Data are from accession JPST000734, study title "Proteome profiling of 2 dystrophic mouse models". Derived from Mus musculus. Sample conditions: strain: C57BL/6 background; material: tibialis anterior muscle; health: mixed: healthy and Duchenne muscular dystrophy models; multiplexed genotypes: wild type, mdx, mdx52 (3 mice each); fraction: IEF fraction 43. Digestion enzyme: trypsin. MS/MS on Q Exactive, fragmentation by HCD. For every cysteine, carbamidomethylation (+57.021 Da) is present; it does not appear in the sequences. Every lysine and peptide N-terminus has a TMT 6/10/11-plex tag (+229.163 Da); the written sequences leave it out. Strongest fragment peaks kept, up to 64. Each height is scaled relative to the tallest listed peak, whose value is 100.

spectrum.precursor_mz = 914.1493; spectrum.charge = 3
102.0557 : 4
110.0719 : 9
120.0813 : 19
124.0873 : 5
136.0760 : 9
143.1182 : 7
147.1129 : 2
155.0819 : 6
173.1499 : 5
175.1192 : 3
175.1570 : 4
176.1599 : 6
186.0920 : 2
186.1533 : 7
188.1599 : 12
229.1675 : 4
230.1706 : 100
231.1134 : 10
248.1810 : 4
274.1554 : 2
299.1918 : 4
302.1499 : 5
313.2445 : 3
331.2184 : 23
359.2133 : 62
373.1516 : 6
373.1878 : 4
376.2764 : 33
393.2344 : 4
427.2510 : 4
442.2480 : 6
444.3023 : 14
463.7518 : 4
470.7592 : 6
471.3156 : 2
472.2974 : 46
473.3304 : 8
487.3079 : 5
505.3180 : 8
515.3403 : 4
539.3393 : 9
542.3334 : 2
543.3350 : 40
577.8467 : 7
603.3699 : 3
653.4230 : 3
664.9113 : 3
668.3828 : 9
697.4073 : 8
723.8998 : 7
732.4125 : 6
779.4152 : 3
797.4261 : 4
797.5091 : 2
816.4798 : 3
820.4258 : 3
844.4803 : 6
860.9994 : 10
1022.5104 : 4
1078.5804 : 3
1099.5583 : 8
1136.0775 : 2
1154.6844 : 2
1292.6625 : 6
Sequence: EIAPGFAYSEYEKEYEK
How sure: high
Alternatives: none
Mods: only the fixed ones
Mass error: +0.3 ppm
Cleavages seen: 12 of 16
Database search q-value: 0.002
Source protein: Titin (Ttn, A2ASS6)
Position in protein: 1206-1222
Cleavage: one end was not made by the enzyme
Stretches of unproven order: P4-G5, A7-Y8, S9-E10, Y11-E12
Fragment ions: 376.2764 [y1] | 505.3180 [y2] | 668.3828 [y3] | 797.4261 [y4] | 1154.6844 [y5] | 577.8467 [y5^2] | 723.8998 [y7^2] | 1099.5583 [y14^2] | 359.2133 [b1] | 472.2974 [b2] | 543.3350 [b3] | 697.4073 [b5] | 844.4803 [b6] | 1078.5804 [b8] | 487.3079 [y2-H2O] | 779.4152 [y4-H2O] | 331.2184 [a1] | 444.3023 [a2] | 515.3403 [a3] | 816.4798 [a6] | 155.0819 [int. PG] | 302.1499 [int. PGF] | 373.1878 [int. APGF] | 102.0557 [immonium E] | 120.0813 [immonium F] | 136.0760 [immonium Y] | 230.1706 [tag ion]